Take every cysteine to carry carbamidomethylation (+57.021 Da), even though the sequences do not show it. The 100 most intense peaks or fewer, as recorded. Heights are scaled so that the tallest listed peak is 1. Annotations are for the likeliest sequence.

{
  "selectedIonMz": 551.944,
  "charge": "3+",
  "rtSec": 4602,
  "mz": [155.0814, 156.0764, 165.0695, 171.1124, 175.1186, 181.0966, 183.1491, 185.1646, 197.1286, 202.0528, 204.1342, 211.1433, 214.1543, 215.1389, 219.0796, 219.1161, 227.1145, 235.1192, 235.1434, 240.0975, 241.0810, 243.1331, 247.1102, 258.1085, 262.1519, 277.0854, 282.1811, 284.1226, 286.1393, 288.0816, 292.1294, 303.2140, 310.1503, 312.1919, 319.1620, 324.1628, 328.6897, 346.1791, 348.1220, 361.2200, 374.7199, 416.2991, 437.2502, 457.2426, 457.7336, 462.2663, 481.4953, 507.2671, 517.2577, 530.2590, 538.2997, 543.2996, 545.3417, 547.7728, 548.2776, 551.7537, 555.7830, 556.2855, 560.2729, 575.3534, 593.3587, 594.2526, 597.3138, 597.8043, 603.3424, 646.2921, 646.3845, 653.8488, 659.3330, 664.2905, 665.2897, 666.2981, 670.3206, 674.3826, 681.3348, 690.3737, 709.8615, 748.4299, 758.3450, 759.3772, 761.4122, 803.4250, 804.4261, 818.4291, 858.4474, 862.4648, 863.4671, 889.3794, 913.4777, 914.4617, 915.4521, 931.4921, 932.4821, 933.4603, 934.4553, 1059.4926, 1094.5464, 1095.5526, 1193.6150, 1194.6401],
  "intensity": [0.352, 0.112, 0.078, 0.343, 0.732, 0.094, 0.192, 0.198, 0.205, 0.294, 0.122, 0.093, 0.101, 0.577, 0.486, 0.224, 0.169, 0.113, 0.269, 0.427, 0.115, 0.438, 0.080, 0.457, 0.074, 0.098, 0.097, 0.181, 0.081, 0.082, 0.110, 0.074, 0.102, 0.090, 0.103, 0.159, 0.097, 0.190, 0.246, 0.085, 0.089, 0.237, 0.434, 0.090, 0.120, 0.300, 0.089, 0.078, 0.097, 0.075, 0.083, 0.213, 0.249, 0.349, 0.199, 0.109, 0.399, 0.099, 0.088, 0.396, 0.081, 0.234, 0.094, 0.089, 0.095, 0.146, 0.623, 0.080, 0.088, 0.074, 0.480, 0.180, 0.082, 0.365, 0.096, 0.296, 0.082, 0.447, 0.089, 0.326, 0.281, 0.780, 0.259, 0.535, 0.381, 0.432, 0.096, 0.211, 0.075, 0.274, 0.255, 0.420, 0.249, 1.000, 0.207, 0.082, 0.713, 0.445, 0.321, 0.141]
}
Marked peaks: 155.0814 = b2-CH4SO | 175.1186 = y1 | 219.0796 = b2 | 284.1226 = b3-CH4SO | 303.2140 = y2 | 328.6897 = y5-H2O++ | 348.1220 = b3 | 416.2991 = y3 | 457.2426 = y7-H2O++ | 457.7336 = y7-NH3++ | 545.3417 = y4 | 547.7728 = y8++ | 548.2776 = y8++ iso1 | 560.2729 = b5 | 597.3138 = y9++ | 653.8488 = y10++ | 674.3826 = y5 | 709.8615 = y11-NH3++ | 803.4250 = y6 | 804.4261 = y6 iso1 | 913.4777 = y7-H2O | 914.4617 = y7-NH3 | 931.4921 = y7 | 1094.5464 = y8 | 1095.5526 = y8 iso1 | 1193.6150 = y9
Top candidate: AM(+15.99)EIVYQEEELKR
Conf.: 99%
Mods: oxidation on M2 | Calculated mass: 1652.8080 Da | Matched intensity: 32% | Cleavages seen: 11 of 12 | Residues the ladder does not order: A1-M2
Likely interfering peptide: GGTPHFEYVAGECTK, charge 3, m/z 551.58; its peaks: 594.2526 = y5 | 665.2897 = y6 | 889.3794 = b8 | 1059.4926 = b10

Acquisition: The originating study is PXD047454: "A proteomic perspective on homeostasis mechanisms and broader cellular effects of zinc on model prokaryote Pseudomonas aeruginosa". Source organism: Pseudomonas aeruginosa PAO1. Sample conditions: material: cells; medium: M9 minimal medium; time: 16 h (mid-log phase). Digestion of the proteins employed trypsin. The mass spectrometer used for acquisition was Q Exactive.